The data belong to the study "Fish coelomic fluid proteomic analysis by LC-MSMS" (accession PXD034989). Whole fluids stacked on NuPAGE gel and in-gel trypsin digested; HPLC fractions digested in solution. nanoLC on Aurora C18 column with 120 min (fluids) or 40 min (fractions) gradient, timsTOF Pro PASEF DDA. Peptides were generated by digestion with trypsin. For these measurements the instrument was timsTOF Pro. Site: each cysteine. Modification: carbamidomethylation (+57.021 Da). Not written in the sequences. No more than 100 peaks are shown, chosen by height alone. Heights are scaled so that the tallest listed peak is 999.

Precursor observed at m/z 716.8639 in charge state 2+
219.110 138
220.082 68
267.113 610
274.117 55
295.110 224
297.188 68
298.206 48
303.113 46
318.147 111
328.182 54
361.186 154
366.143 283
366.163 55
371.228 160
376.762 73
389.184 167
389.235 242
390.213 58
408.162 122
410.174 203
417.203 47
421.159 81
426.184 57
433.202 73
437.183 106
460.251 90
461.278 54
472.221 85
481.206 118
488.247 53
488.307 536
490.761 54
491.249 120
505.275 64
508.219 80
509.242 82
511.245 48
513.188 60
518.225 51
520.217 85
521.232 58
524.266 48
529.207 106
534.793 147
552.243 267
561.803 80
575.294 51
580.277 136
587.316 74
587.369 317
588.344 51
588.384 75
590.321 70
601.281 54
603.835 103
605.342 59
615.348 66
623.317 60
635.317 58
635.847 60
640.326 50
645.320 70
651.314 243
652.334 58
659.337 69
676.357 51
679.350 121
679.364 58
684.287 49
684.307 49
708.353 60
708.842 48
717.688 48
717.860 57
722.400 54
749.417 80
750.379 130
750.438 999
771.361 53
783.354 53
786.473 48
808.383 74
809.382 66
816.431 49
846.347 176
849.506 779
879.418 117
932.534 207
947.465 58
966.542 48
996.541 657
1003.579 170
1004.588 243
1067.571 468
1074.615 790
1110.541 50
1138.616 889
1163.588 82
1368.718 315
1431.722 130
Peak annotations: 389.235 = y_3; 488.307 = y_4; 587.369 = y_5; 750.438 = y_6; 849.506 = y_7; 996.541 = y_8; 1067.571 = y_9; 1138.616 = y_10; 635.317 = y_11 2+; 295.110 = b_2; 366.143 = b_3; 437.183 = b_4; 846.347 = b_7; 371.228 = y_3-H2O; 932.534 = y_8-CH4SO; 1003.579 = y_9-CH4SO; 1074.615 = y_10-CH4SO; 520.217 = b_5-CH4SO; 267.113 = a_2; 708.353 = parent-NH3 2+; 318.147 = internal AM[+15.9949]V; 328.182 = internal VVE; 389.184 = internal AAM[+15.9949]V; 410.174 = internal M[+15.9949]VY; 481.206 = internal AM[+15.9949]VY; 491.249 = internal YVVE; 509.242 = internal M[+15.9949]VYV
First choice: YMAAM[+15.9949]VYVVELK
Estimated confidence: almost certain
Chemical formula: C66H105N13O18S2
Theoretical neutral mass: 1431.7142 Da
Explained intensity: 59%
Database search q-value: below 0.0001
Protein match: Serpin peptidase inhibitor, clade G (C1 inhibitor), member 1 (serping1, A0A8C9Z060)
Order not fixed by the main ion series: E10-K12